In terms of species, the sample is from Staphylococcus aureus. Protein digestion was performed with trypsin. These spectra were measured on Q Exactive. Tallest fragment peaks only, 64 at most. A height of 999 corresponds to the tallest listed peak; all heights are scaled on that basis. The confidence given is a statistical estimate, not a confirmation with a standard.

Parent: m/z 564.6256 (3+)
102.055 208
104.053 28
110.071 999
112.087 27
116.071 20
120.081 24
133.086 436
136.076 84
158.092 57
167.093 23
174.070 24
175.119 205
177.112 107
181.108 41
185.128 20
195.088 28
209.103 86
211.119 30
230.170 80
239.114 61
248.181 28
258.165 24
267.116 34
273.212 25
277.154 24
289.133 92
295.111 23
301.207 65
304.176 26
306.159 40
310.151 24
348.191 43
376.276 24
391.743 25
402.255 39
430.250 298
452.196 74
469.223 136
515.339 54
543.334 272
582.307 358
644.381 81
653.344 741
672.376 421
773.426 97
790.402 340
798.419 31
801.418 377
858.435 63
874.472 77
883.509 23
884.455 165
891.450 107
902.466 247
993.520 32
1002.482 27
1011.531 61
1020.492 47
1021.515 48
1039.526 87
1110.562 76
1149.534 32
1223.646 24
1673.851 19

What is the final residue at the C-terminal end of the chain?
R, arginine.

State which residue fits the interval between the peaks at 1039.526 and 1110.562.
Gap 71.036: alanine (A), residue mass 71.037.

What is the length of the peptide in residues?
Peptide length = 12 residues.

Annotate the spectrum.
175.119 is y1 | 306.159 is y2 | 469.223 is y3 | 582.307 is y4 | 653.344 is y5 | 790.402 is y6 | 891.450 is y7 | 1020.492 is y8 | 1149.534 is y9 | 301.207 is b1 | 430.250 is b2 | 543.334 is b3 | 672.376 is b4 | 801.418 is b5 | 902.466 is b6 | 1039.526 is b7 | 1110.562 is b8 | 1223.646 is b9 | 158.092 is y1-NH3 | 289.133 is y2-NH3 | 452.196 is y3-NH3 | 1002.482 is y8-H2O | 884.455 is b6-H2O | 1021.515 is b7-H2O | 273.212 is a1 | 402.255 is a2 | 515.339 is a3 | 644.381 is a4 | 773.426 is a5 | 874.472 is a6 | 1011.531 is a7 | 181.108 is internal-HA-CO | 185.128 is internal-AL | 209.103 is internal-HA | 211.119 is internal-TH-CO | 239.114 is internal-TH | 267.116 is internal-YM-CO | 277.154 is internal-LY | 295.111 is internal-YM | 310.151 is internal-THA | 348.191 is internal-ALY | 102.055 is imm. E | 104.053 is imm. M | 110.071 is imm. H | 112.087 is imm. R-NH3 | 136.076 is imm. Y | 230.170 is tag ion

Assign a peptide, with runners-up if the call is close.
[TMT6plex]-AELEETHALYMR
Certainty: 0.99

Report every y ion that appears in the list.
y1, y2, y3, y4, y5, y6, y7, y8 and y9.

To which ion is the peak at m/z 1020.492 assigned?
The identity of the m/z 1020.492 peak is y8: the last 8 residues (ETHALYMR), charge 1+.

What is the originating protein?
Replication initiation protein (BJL67_f00030, A0A499S2S3), residues 306 to 317; the same sequence is also encoded elsewhere (other genes: 6).

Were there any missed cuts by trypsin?
There are none.